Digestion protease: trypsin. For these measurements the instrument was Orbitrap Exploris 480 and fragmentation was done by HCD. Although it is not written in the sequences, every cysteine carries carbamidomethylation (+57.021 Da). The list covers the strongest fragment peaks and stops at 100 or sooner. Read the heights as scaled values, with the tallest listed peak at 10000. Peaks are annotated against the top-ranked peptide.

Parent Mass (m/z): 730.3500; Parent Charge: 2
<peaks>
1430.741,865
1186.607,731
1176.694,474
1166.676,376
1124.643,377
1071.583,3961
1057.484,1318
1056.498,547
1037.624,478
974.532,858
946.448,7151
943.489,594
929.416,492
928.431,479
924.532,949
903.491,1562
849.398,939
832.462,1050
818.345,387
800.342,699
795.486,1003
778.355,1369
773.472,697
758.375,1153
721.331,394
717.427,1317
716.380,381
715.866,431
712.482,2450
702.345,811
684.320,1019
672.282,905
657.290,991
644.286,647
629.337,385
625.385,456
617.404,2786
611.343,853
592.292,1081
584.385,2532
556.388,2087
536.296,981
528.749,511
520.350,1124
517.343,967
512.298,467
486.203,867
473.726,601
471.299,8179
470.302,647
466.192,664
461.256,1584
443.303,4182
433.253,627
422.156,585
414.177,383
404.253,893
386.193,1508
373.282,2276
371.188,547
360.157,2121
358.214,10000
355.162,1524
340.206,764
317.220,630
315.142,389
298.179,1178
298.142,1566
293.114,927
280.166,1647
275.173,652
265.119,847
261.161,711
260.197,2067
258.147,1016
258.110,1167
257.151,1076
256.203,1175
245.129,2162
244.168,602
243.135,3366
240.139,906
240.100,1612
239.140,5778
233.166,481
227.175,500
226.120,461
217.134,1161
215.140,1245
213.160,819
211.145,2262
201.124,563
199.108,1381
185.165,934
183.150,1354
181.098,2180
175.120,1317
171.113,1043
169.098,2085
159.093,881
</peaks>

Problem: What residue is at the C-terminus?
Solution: It is lysine (K).

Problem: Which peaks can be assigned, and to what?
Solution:
275.173 → y2 +QK
461.256 → y3 +W
592.292 → y4 +M
721.331 → y5 +E
778.355 → y6 +G
849.398 → y7 +A
946.448 → y8 +P
473.726 → y8 2+
257.151 → b2 +[Acetyl]-TL
386.193 → b3 +E
258.147 → y2-NH3
928.431 → y8-H2O
929.416 → y8-NH3
1056.498 → y9-H2O
1057.484 → y9-NH3
528.749 → y9-H2O 2+
239.140 → b2-H2O
159.093 → imm. W

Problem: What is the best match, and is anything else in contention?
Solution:
1. [Acetyl]-TLEQPAGEMWQK (confident)